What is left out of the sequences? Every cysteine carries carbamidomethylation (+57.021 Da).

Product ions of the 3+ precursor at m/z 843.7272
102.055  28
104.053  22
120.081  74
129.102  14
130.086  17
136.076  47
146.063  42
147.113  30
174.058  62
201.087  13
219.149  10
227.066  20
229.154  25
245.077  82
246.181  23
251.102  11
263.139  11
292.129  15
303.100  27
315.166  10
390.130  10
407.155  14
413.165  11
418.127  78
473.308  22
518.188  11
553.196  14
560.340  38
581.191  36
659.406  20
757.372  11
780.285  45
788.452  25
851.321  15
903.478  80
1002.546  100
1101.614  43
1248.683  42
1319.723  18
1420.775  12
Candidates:
1. (+42.01)-MEDYQAAEETAFVVDEVSNIVK, probability 99%
Formula: C110H169N25O41S | Monoisotopic mass: 2528.1629 Da | Explained intensity: 95% | Species: Homo sapiens
Annotated peaks: 1002.546: y9, 245.077: int. ED, 903.478: y8, 418.127: b3, 120.081: immonium F, 174.058: b1, 136.076: immonium Y, 780.285: b6, 1101.614: y10, 146.063: a1, 1248.683: y11, 560.340: y5, 581.191: b4, 147.113: y1, 102.055: immonium E, 303.100: b2, 788.452: y7, 229.154: y2-17, 246.181: y2, 473.308: y4, 104.053: immonium M, 659.406: y6, 227.066: int. ED-18, 1319.723: y12, 130.086: y1-17, 292.129: int. YQ, 851.321: b7, 407.155: int. DYQ, 553.196: a4, 129.102: y1-18, 201.087: int. AE, 1420.775: y13, 315.166: int. SNI, 390.130: a3

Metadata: Sample origin: Homo sapiens. Conditions of this sample: material: brain; extract: sarkosyl-insoluble fraction; method: label-free LC-MS/MS, Q Exactive Plus. Proteolytic enzyme: trypsin. Fragmented by HCD.